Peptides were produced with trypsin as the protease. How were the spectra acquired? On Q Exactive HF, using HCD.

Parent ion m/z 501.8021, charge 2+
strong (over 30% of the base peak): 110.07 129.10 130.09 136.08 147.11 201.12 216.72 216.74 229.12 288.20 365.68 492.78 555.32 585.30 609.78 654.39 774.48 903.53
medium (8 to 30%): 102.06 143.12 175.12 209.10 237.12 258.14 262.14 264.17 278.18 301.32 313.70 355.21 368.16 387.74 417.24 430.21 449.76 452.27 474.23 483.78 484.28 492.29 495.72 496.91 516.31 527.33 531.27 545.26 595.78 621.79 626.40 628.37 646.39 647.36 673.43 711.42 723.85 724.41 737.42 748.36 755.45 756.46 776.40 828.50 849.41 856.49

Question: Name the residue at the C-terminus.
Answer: Lysine, symbol K.

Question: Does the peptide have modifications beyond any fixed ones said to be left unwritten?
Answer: Nope.

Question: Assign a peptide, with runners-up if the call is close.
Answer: VETIRSGLK
Estimated probability: 98%
Could also be: -

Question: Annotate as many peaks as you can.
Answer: 774.48: y7; 201.12: a2; 147.11: y1; 129.10: y1-H2O; 903.53: y8; 229.12: b2; 130.09: y1-NH3; 856.49: b8; 452.27: y8(2+); 387.74: y7(2+); 828.50: a8; 102.06: E immonium; 673.43: y6; 258.14: internal SGL